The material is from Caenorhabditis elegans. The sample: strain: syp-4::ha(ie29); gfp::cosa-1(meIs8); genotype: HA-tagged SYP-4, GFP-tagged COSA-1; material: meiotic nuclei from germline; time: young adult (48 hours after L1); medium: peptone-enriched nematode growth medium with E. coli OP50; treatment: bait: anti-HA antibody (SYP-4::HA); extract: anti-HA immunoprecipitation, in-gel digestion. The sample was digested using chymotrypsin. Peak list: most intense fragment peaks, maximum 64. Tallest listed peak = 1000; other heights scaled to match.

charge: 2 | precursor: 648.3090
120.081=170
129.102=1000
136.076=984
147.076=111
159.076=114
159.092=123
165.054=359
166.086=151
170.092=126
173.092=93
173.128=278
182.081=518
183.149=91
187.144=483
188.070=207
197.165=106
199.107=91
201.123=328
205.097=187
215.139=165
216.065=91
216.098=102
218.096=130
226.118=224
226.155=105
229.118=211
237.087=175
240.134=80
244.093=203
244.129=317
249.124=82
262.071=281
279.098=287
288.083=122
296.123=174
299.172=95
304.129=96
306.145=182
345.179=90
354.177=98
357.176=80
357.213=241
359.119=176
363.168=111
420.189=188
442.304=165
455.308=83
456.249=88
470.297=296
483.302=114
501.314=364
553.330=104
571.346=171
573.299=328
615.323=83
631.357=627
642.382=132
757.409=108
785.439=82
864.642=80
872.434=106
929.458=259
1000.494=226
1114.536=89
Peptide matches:
- KDLLTADDGANY | secure
Modifications: none | Elemental formula: C55H86N14O22 | Error: -0.5 ppm | Cleavages seen: 10 of 11 | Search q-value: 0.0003
Fragment matches:
136.076: imm(Y)
182.081: y1
226.118: b2-H2O
244.093: DGA internal
244.129: b2
279.098: y2-NH3
288.083: DDG internal
296.123: y2
357.213: b3
359.119: ADDG internal
442.304: a4
470.297: b4
553.330: b5-H2O
571.346: b5
642.382: b6
757.409: b7
872.434: b8
929.458: b9
1000.494: b10
1114.536: b11